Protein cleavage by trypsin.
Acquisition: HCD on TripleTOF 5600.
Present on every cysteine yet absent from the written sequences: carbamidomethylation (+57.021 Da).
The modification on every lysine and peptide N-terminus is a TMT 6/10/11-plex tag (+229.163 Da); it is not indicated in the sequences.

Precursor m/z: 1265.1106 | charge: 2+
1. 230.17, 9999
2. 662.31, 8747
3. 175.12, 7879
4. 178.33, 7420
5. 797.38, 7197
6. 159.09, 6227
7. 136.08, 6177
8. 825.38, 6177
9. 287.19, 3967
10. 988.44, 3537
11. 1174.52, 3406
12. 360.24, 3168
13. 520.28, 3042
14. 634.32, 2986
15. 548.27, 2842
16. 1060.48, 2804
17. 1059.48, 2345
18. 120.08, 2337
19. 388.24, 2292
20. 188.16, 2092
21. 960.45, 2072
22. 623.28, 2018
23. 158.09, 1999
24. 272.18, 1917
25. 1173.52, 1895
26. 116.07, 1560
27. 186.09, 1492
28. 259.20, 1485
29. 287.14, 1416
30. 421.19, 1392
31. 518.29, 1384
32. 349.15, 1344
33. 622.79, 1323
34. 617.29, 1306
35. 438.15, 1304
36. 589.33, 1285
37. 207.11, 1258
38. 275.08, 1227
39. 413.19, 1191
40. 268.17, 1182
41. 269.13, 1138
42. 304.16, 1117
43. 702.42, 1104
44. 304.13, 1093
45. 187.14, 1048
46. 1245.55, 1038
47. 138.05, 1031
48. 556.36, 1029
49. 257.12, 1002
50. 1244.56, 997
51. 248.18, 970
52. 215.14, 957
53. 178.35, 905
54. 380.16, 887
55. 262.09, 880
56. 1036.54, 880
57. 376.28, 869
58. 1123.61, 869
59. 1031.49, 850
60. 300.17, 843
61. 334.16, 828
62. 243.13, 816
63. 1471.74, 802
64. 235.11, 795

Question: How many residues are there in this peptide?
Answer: The peptide has 19 residues.

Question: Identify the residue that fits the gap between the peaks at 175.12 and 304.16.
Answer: For a gap of 129.04, the match is glutamate (E), with residue mass 129.04.

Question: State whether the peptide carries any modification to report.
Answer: The answer is no.

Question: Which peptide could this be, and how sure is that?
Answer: GTCNYYANAYSFWLATIER
Conf.: confident
Alternatives: none close

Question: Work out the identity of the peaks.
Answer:
immonium F	120.08
immonium Y	136.08
y1-NH3	158.09
immonium W	159.09
y1	175.12
internal AN	186.09
internal TI-CO	187.14
internal YA-CO	207.11
internal TI	215.14
tag ion	230.17
internal YA	235.11
internal IE	243.13
internal ANA	257.12
a1	259.20
internal TC	262.09
internal WL-CO	272.18
internal CN	275.08
y2-NH3	287.14
b1	287.19
internal WL	300.17
y2	304.16
internal FW	334.16
internal YAN	349.15
a2	360.24
b2	388.24
internal SFW	421.19
internal CNY	438.15
y4	518.29
a3	520.28
b3	548.27
y5	589.33
a4	634.32
b4	662.31
y6	702.42
a5	797.38
b5	825.38
b6	988.44
b7	1059.48
b7 13C	1060.48
b8	1173.52
b9	1244.56